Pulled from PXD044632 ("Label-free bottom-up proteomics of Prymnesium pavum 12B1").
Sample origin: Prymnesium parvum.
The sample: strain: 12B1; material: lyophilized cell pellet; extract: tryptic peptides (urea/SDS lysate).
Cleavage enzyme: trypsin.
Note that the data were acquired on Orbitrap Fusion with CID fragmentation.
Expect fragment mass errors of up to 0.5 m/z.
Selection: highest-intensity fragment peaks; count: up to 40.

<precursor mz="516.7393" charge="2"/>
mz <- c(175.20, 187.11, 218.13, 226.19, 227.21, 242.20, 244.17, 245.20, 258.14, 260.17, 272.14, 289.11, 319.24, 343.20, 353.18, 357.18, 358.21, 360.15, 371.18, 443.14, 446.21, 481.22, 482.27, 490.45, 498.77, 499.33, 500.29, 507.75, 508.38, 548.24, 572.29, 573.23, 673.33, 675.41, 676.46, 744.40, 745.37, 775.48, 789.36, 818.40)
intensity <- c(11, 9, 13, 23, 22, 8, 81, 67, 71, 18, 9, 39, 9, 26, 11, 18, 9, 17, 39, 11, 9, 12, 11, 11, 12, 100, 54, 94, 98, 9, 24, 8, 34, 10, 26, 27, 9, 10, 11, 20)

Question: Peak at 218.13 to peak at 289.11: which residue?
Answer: Here the gap is 70.98, a match for alanine (A) with its residue mass of 71.04.

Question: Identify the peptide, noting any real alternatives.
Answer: C[+57.0215]GAATGGDVPK, 99%

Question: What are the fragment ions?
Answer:
ion	m/z
b2	218.13
y2-H2O	226.19
y2	244.17
y5++	258.14
b3	289.11
y3	343.20
b4	360.15
b5-H2O	443.14
precursor-H2O++	507.75
y6	572.29
y6 M+1	573.23
y7	673.33
y8	744.40
y8 M+1	745.37
b9	789.36

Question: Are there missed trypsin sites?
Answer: Zero.

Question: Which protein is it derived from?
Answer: Uncharacterized protein (AB1Y20_014574, A0AB34ICF1), residues 44 to 54.